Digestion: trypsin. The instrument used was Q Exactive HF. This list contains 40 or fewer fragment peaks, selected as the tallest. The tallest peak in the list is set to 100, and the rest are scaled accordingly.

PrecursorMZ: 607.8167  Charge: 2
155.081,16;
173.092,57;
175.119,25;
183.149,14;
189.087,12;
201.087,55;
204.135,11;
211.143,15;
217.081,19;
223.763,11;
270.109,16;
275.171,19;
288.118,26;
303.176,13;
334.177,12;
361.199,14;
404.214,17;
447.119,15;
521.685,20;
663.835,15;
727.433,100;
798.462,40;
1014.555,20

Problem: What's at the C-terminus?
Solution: Lysine (K).

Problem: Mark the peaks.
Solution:
204.135,y2 +GK
275.171,y3 +A
404.214,y4 +E
727.433,y7 +PII
201.087,b2 +AE
288.118,b3 +S
270.109,b3-H2O
173.092,a2
183.149,int. PI-CO
189.087,int. ES-CO
211.143,int. PI
217.081,int. ES

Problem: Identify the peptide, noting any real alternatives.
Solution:
  AESEAPIIEAGK (very high)

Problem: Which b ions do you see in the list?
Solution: b2 and b3.

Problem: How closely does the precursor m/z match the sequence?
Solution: Theory gives m/z 607.8168; the error is then -0.2 ppm.

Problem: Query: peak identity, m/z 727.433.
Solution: The identity of the m/z 727.433 peak is y7: the last 7 residues (PIIEAGK), charge 1+.

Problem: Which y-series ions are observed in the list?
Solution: y2, y3, y4 and y7.